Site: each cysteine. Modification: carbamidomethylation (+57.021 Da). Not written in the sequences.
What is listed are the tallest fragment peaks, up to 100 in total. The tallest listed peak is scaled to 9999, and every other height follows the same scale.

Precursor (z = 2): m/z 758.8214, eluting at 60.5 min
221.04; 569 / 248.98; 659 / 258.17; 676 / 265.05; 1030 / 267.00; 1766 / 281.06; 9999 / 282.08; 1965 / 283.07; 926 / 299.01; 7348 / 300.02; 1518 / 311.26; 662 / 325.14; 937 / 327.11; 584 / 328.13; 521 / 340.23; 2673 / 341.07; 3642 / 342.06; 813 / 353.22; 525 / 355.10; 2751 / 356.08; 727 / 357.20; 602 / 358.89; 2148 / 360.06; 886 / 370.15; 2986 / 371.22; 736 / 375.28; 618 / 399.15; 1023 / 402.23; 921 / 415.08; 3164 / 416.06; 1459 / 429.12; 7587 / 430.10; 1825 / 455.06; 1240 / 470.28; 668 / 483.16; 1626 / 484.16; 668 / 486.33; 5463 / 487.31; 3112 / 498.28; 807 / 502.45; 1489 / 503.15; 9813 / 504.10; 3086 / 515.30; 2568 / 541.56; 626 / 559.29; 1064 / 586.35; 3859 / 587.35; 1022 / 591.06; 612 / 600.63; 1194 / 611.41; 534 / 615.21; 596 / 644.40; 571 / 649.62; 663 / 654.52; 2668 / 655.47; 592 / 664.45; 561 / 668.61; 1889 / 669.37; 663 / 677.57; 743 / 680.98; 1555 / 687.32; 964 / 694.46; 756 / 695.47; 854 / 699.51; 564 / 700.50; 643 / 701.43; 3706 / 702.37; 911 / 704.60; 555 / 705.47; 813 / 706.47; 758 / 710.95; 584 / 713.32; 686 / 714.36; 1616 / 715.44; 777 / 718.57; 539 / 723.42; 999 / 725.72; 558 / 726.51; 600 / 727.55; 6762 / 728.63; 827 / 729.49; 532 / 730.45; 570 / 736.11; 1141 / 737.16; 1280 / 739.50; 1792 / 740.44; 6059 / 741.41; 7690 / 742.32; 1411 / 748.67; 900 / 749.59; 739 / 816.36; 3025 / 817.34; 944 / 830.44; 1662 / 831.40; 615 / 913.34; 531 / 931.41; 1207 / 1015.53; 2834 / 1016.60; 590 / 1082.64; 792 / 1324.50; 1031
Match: (+27.99)-GACGQGQEDPNSLR [fair, 80%]; else another sequence or form [speculative, 20%]
Measured neutral mass: 1515.628 Da
Peak assignments: b3-H2O+ = 299.01 | y5+ = 586.35 | y6+ = 701.43 | b8+ = 816.36 | y9+ = 1015.53 | y7+ = 830.44 | y12++ = 680.98 | b5+ = 502.45 | b9+ = 931.41 | b6+ = 559.29 | b13-H2O+ = 1324.50 | y5+ isotope = 587.35 | b7+ = 687.32 | b8+ isotope = 817.34 | y6+ isotope = 702.37 | y3+ = 375.28 | y7+ isotope = 831.40 | y9+ isotope = 1016.60 | b9-H2O+ = 913.34

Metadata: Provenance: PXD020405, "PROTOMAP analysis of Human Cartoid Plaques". This one is from Homo sapiens. The study compares the proteome of ruptured (ulcerated) regions of human carotid atherosclerotic plaques with stable plaque tissue from the same specimens, using the PROTOMAP approach. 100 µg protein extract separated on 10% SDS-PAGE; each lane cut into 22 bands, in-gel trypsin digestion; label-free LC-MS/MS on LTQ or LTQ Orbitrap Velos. The sample: material: carotid atherosclerotic plaque tissue; clinical group: carotid atherosclerosis; method: SDS-PAGE in-gel tryptic digest, label-free LC-MS/MS; fraction: gel band 13. The digest was prepared with trypsin. Fragmented by CID. Fragment m/z values are accurate only to about 0.5.